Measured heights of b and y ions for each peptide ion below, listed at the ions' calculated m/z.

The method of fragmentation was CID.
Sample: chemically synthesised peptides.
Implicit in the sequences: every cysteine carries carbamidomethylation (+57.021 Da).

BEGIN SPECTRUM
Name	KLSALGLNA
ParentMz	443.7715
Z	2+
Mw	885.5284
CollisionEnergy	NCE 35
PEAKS
1) 200.63   1 [b4 2+]
2) 204.10   47 [y2]
3) 242.19   10 [b2]
4) 257.17   1 [b5 2+]
5) 285.68   3 [b6 2+]
6) 317.18   6 [y3]
7) 329.22   13 [b3]
8) 342.23   15 [b7 2+]
9) 374.20   47 [y4]
10) 399.25   100 [b8 2+]
11) 400.26   24 [b4]
12) 487.29   13 [y5]
13) 513.34   90 [b5]
14) 558.32   8 [y6]
15) 570.36   26 [b6]
16) 645.36   9 [y7]
17) 683.45   89 [b7]
18) 797.49   18 [b8]
END SPECTRUM

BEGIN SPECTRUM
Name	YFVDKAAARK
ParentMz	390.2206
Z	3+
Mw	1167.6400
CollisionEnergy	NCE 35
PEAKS
1) 258.67   3 [y5 2+]
2) 311.14   11 [b2]
3) 322.71   7 [y6 2+]
4) 374.25   3 [y3]
5) 380.23   6 [y7 2+]
6) 429.76   100 [y8 2+]
7) 445.29   3 [y4]
8) 503.30   25 [y9 2+]
9) 516.33   3 [y5]
10) 525.23   1 [b4]
END SPECTRUM

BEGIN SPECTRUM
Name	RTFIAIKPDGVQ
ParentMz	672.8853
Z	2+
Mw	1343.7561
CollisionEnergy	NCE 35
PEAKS
1) 303.17   2 [y3]
2) 405.22   2 [b3]
3) 414.23   3 [y8 2+]
4) 415.77   1 [b7 2+]
5) 418.19   2 [y4]
6) 464.29   3 [b8 2+]
7) 470.78   2 [y9 2+]
8) 515.25   56 [y5]
9) 518.31   18 [b4]
10) 521.81   36 [b9 2+]
11) 544.31   3 [y10 2+]
12) 550.32   2 [b10 2+]
13) 589.35   23 [b5]
14) 594.83   2 [y11 2+]
15) 599.85   24 [b11 2+]
16) 643.34   28 [y6]
17) 702.43   97 [b6]
18) 756.43   7 [y7]
19) 827.46   5 [y8]
20) 830.52   100 [b7]
21) 927.58   1 [b8]
22) 940.55   1 [y9]
23) 1042.60   15 [b9]
24) 1087.61   1 [y10]
25) 1099.63   2 [b10]
26) 1188.66   3 [y11]
27) 1198.69   13 [b11]
END SPECTRUM

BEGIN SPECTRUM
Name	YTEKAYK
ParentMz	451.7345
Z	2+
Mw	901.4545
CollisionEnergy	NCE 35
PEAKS
1) 147.11   11 [y1]
2) 265.12   28 [b2]
3) 310.18   16 [y2]
4) 319.68   2 [y5 2+]
5) 370.20   28 [y6 2+]
6) 378.68   2 [b6 2+]
7) 381.21   19 [y3]
8) 394.16   7 [b3]
9) 509.31   24 [y4]
10) 522.26   6 [b4]
11) 593.29   11 [b5]
12) 638.35   100 [y5]
13) 739.40   42 [y6]
14) 756.36   33 [b6]
END SPECTRUM

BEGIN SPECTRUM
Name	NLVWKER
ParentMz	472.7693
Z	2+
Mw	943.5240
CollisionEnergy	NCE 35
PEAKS
1) 175.12   5 [y1]
2) 228.13   23 [b2]
3) 304.16   8 [y2]
4) 309.67   6 [y4 2+]
5) 327.20   35 [b3]
6) 359.21   25 [y5 2+]
7) 415.75   17 [y6 2+]
8) 432.26   18 [y3]
9) 513.28   3 [b4]
10) 618.34   100 [y4]
11) 717.40   75 [y5]
12) 770.42   5 [b6]
END SPECTRUM

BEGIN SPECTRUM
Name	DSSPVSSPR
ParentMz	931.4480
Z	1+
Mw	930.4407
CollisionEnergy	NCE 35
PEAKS
1) 359.20   1 [y3]
2) 642.36   6 [y6]
3) 729.39   3 [y7]
4) 816.42   100 [y8]
END SPECTRUM

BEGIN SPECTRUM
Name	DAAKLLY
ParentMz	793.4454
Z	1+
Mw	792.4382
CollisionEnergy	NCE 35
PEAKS
1) 258.11   2 [b3]
2) 386.20   14 [b4]
3) 499.29   37 [b5]
4) 536.34   6 [y4]
5) 607.38   4 [y5]
6) 612.37   100 [b6]
7) 678.42   6 [y6]
END SPECTRUM

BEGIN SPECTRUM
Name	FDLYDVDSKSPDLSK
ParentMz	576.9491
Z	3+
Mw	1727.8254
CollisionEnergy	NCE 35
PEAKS
1) 263.10   14 [b2]
2) 347.23   2 [y3]
3) 376.19   5 [b3]
4) 431.24   12 [y8 2+]
5) 488.75   1 [y9 2+]
6) 538.29   9 [y10 2+]
7) 539.25   2 [b4]
8) 559.31   2 [y5]
9) 595.80   23 [y11 2+]
10) 646.34   4 [y6]
11) 654.28   2 [b5]
12) 677.33   49 [y12 2+]
13) 691.81   1 [b12 2+]
14) 733.87   100 [y13 2+]
15) 791.87   23 [b14 2+]
16) 868.37   3 [b7]
END SPECTRUM

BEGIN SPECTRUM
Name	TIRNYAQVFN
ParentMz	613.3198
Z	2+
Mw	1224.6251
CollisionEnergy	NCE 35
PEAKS
1) 280.13   26 [y2]
2) 371.24   5 [b3]
3) 379.20   12 [y3]
4) 424.22   4 [b7 2+]
5) 473.76   34 [b8 2+]
6) 485.28   3 [b4]
7) 506.25   3 [y8 2+]
8) 507.26   11 [y4]
9) 547.29   100 [b9 2+]
10) 562.80   2 [y9 2+]
11) 578.29   7 [y5]
12) 648.35   8 [b5]
13) 719.38   17 [b6]
14) 741.36   1 [y6]
15) 847.44   34 [b7]
16) 855.40   4 [y7]
17) 946.51   80 [b8]
18) 1011.50   4 [y8]
19) 1093.58   16 [b9]
END SPECTRUM